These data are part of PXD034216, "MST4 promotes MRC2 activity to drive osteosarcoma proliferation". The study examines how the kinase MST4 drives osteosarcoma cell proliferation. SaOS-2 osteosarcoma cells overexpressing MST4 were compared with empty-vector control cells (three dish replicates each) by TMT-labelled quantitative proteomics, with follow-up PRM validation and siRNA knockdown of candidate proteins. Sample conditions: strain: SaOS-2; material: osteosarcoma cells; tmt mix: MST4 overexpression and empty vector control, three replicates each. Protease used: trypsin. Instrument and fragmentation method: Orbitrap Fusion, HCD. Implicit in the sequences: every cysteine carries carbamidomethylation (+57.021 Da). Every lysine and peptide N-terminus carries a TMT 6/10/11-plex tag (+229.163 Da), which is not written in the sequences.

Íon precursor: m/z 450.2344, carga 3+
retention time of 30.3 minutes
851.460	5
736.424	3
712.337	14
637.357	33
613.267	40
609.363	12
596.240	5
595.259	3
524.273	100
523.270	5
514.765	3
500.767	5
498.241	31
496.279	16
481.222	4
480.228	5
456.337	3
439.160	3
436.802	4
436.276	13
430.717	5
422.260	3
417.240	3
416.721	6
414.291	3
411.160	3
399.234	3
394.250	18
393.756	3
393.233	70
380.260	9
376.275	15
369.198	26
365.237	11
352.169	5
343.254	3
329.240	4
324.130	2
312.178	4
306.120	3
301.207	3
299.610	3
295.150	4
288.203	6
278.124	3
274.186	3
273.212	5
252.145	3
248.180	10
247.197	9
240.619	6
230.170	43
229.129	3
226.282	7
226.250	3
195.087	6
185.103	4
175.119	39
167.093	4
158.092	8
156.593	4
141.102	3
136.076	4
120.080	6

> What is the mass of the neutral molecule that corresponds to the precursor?
It is 1347.681 Da, since (m/z − 1.00728) × 3 gives that value.

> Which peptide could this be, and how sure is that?
YMIVDEGHR, 99%

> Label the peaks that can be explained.
Imm-Y 136.076
y_2++ 156.593
y_1-NH3 158.092
int(GH-CO) 167.093
y_1 175.119
y_3++ 185.103
int(GH) 195.087
cleaved tag 230.170
y_4-H2O++ 240.619
y_2-NH3 295.150
int(EGH-H2O) 306.120
y_2 312.178
int(EGH) 324.130
y_3-NH3 352.169
a_1 365.237
y_3 369.198
b_1 393.233
int(DEGH) 439.160
y_4-H2O 480.228
a_2 496.279
y_4 498.241
b_2 524.273
y_5-H2O 595.259
y_5-NH3 596.240
a_3 609.363
y_5 613.267
b_3 637.357
y_6 712.337
b_4 736.424

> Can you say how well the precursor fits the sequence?
A theoretical m/z of 450.2342 puts the error at +0.4 ppm.